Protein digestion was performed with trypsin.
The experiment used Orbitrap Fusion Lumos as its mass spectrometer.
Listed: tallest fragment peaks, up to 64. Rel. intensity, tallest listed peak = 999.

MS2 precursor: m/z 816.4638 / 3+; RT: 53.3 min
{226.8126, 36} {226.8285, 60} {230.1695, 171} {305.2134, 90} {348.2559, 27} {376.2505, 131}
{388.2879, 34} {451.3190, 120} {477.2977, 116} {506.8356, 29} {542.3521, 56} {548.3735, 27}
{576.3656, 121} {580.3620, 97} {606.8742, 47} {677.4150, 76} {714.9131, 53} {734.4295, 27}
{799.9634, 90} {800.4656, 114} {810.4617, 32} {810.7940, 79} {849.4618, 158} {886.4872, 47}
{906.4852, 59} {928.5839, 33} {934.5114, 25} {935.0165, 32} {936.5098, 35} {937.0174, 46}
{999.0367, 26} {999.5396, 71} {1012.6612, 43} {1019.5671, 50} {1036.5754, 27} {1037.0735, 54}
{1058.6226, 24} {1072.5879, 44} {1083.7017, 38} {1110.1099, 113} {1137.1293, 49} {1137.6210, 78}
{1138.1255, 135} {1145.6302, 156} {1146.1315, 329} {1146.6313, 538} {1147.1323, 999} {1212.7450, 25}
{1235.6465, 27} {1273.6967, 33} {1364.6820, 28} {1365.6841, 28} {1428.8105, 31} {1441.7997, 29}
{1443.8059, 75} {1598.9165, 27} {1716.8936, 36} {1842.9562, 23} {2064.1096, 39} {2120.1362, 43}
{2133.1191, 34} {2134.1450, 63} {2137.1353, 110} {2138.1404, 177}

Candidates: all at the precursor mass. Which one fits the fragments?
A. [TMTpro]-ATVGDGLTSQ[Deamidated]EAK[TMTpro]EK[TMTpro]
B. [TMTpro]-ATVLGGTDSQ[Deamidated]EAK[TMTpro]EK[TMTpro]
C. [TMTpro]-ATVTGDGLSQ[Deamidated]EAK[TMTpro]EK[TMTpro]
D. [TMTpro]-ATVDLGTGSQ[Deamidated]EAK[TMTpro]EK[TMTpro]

C

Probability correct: 0.98
Explained peaks: 305.2134 whole tag, 348.2559 a(1), 376.2505 b(1), 451.3190 y(1), 477.2977 b(2), 506.8356 y(3) 2+, 542.3521 y(4) 2+, 548.3735 a(3), 576.3656 b(3), 580.3620 y(2), 606.8742 y(5) 2+, 677.4150 b(4), 714.9131 y(7) 2+, 734.4295 b(5), 799.9634 y(9) 2+, 800.4656 y(9) 2+ 13C, 810.4617 prec-H2O 3+, 810.7940 prec-NH3 3+, 849.4618 b(6), 906.4852 b(7), 934.5114 b(13) 2+, 935.0165 b(13) 2+ 13C, 936.5098 y(12) 2+, 937.0174 y(12) 2+ 13C, 999.0367 b(14) 2+, 1012.6612 y(3), 1019.5671 b(8), 1036.5754 y(14) 2+, 1037.0735 y(14) 2+ 13C, 1083.7017 y(4), 1212.7450 y(5), 1235.6465 b(10), 1364.6820 b(11), 1365.6841 b(11) 13C, 1428.8105 y(7), 1598.9165 y(9)